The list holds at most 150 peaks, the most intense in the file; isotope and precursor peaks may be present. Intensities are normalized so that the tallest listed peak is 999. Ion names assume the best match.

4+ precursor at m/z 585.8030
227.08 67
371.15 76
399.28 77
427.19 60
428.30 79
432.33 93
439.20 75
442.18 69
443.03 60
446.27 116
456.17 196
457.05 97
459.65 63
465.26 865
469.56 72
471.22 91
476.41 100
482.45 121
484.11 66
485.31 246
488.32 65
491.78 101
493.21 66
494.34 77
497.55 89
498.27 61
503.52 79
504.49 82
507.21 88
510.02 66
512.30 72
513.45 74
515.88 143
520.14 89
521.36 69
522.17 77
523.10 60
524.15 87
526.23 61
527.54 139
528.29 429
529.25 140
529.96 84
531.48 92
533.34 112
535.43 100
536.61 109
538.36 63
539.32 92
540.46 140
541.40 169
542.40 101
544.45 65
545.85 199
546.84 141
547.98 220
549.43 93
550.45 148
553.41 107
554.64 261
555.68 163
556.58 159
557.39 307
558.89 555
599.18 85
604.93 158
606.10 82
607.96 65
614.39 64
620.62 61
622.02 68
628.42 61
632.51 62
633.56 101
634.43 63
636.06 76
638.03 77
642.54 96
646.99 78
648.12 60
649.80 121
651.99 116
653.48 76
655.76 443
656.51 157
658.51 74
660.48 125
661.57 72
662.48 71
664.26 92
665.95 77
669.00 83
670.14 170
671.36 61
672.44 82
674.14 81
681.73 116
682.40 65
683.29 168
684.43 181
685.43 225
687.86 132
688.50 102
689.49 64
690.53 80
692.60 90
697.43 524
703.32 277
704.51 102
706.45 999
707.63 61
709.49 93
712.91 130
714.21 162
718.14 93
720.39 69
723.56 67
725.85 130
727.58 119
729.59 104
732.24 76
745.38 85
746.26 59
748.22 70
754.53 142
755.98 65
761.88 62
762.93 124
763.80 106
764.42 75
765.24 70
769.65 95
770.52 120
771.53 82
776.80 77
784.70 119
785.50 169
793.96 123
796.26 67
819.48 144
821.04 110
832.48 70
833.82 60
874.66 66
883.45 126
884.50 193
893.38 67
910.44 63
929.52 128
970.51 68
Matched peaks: y4 446.27, y6 +EQ 703.32, y7 +E 832.48, y8 +P 929.52, y8^2 465.26, y13^2 729.59, y14^2 +E 793.96, b3 +RLE 399.28, b4 +E 528.29, b7 +PEE 883.45, b8 +S 970.51, b11^2 +KVL 655.76, b12^2 +T 706.45, b14^2 +PE 819.48, y5-17 557.39, b12-18^2 697.43, b4 M+1 529.25, y6 M+1 704.51
Match: RLEEPEESKVLTPEEQLADK
Conf.: 99%
Calculated monoisotopic mass: 2339.1856 Da
Share of listed intensity explained: 27%

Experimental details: The study's record names Mus musculus and Rattus norvegicus. Experimental condition: material: brain membrane fraction; treatment: affinity purification with anti-GBRG2; method: Orbitrap Elite, CID top10. The protease here was trypsin. Fragment m/z values are accurate only to about 0.5.